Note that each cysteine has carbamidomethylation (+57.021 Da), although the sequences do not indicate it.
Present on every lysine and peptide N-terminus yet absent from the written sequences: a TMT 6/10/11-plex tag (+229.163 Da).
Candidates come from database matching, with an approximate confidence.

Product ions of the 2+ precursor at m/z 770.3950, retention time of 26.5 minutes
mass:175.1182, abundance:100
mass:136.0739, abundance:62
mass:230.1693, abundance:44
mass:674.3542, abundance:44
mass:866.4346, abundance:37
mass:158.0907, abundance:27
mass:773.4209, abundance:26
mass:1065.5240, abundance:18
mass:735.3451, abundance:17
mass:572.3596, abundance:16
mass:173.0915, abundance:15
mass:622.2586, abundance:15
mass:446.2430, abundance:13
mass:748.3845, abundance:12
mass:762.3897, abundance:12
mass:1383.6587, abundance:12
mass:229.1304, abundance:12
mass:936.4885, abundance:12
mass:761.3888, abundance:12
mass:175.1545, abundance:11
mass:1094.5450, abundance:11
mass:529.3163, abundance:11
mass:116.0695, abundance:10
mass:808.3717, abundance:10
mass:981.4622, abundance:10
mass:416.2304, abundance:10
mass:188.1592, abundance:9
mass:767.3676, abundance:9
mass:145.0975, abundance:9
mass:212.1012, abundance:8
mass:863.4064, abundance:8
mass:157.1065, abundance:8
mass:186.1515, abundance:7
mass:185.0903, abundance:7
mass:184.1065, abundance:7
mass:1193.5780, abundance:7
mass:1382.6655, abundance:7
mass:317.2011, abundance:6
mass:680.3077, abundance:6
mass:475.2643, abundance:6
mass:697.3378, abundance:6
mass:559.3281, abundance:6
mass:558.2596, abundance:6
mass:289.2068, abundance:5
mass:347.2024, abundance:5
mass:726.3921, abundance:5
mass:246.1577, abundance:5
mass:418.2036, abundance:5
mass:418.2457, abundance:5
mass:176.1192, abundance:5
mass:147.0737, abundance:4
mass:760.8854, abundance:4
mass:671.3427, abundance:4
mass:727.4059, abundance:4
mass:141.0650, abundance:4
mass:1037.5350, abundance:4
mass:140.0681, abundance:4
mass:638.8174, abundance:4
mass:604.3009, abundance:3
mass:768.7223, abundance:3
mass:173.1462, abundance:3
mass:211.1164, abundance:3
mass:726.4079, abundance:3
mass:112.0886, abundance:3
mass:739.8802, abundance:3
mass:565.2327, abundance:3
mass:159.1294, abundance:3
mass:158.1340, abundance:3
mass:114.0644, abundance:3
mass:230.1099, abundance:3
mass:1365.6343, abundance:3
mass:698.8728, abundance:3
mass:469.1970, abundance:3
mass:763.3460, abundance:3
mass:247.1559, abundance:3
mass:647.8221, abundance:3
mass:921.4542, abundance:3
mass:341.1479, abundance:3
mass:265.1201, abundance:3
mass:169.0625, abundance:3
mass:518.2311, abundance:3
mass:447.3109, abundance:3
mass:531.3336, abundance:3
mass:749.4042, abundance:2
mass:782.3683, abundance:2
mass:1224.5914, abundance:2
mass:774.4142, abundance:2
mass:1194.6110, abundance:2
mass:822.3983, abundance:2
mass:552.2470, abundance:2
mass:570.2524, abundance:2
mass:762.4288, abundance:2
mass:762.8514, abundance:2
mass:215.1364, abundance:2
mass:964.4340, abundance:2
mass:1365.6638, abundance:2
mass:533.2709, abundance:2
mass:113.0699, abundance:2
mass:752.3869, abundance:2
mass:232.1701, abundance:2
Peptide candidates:
  SELDVYEQTAR (99%)
Mods: only the fixed ones | Theoretical neutral mass: 1538.7779 Da | Error: -1.6 ppm | Intensity explained: 60% | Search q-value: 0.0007 | Order taken from the database: none
Peak identities: 175.12 y1 | 246.16 y2 | 347.20 y3 | 475.26 y4 | 604.30 y5 | 767.37 y6 | 866.43 y7 | 981.46 y8 | 1094.55 y9 | 317.20 b1 | 446.24 b2 | 559.33 b3 | 674.35 b4 | 773.42 b5 | 936.49 b6 | 1065.52 b7 | 1193.58 b8 | 1365.66 b10 | 157.11 y1-H2O | 158.09 y1-NH3 | 229.13 y2-NH3 | 964.43 y8-NH3 | 289.21 a1 | 418.25 a2 | 531.33 a3 | 1037.54 a7 | 761.39 prec-H2O 2+ | 145.10 int(TA-CO) | 173.09 int(TA) | 136.07 imm(Y) | 230.17 whole tag | 176.12 y1 M+1

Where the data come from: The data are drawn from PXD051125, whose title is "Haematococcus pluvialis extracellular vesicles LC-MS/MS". Conditions of this sample: organism: Haematococcus pluvialis; material: extracellular vesicles from culture medium; treatment: high light (350 µmol/m2/s) and sodium acetate (45 mM) stress; extract: exosome protein extraction kit, tryptic peptides; method: TMT labelling, HPLC fractionation, LC-MS/MS. Proteolytic enzyme: trypsin.